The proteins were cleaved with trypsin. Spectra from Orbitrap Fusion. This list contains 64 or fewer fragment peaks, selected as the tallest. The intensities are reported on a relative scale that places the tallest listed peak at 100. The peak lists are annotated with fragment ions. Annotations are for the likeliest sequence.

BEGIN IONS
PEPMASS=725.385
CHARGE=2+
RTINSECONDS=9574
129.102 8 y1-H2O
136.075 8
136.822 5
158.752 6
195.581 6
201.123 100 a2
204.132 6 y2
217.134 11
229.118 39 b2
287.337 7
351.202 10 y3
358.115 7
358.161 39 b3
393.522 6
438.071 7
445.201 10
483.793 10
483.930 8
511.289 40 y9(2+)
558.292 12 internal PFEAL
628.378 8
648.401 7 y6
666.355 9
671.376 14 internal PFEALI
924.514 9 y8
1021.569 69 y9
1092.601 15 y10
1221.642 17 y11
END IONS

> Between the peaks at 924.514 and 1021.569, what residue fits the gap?
It works out to 97.055, which fits proline (P) (residue mass 97.053).

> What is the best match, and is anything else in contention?
1. DIEAPFEALIFGK, probability 99%

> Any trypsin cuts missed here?
No.

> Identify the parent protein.
Aldose 1-epimerase (GPL26_17950, A0AA41FGX6, Enterocloster citroniae), residues 237 to 249 (not unique: other genes encoding it, 1).

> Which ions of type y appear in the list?
y2, y3, y6, y8, y9, y10 and y11.

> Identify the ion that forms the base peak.
The m/z 201.123 peak is a2, meaning the first 2 residues (DI), charge 1+, minus CO.